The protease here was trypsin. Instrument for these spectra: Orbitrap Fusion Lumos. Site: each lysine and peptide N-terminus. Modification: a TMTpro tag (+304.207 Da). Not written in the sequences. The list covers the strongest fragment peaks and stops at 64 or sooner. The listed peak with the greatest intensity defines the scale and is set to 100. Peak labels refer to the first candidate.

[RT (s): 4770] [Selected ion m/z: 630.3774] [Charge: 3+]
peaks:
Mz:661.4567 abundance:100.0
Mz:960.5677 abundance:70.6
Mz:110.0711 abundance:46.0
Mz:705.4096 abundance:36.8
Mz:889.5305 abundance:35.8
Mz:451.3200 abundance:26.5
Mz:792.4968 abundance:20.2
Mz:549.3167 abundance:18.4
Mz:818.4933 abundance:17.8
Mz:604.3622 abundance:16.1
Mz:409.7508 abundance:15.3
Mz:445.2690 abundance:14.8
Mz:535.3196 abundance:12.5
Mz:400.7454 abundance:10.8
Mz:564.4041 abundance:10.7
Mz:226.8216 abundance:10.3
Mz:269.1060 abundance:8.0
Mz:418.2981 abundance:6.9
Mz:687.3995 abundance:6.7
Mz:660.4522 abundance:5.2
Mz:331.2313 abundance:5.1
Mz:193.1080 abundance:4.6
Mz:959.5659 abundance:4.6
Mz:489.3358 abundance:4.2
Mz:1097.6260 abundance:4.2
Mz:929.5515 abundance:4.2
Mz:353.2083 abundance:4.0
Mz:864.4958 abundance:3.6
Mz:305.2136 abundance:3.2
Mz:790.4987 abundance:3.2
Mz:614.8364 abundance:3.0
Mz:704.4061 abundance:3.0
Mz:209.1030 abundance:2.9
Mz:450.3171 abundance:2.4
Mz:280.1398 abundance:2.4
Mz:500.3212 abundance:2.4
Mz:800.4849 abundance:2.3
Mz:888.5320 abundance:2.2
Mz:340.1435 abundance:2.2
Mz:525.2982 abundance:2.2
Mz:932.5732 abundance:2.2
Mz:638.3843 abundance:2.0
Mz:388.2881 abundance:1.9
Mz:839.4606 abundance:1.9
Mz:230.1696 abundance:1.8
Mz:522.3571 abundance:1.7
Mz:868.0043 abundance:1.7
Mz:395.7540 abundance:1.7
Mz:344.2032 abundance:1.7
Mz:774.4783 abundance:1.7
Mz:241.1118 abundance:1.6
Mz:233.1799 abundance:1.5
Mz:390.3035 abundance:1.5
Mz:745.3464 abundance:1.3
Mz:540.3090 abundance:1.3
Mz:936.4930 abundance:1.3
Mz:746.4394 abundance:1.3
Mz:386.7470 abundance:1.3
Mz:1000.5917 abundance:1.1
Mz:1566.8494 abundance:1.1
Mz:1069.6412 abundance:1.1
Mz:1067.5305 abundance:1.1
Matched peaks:
y1 451.3200
y2 564.4041
y3 661.4567
y3^2 331.2313
y4 792.4968
y5 929.5515
y6 1000.5917
b1 418.2981
b2 489.3358
b3 604.3622
b4 705.4096
b5 818.4933
b6 889.5305
b7 960.5677
b8 1097.6260
b8^2 549.3167
b9^2 614.8364
b4-18 687.3995
b5-18 800.4849
b8-18^2 540.3090
a1 390.3035
a5 790.4987
a7 932.5732
AH internal 209.1030
HM-28 internal 241.1118
HM internal 269.1060
AAH internal 280.1398
AHM internal 340.1435
immonium H 110.0711
whole tag 305.2136
Proposed sequence: LADTIAAHMPLK - very high, 99%
Calculated mass: 1888.1101 Da
Mass error: +0.1 ppm
Explained intensity: 79%
Bond coverage: 11 of 11
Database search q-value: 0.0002
Precursor neutral mass: 1888.110 Da
Order taken from the database: none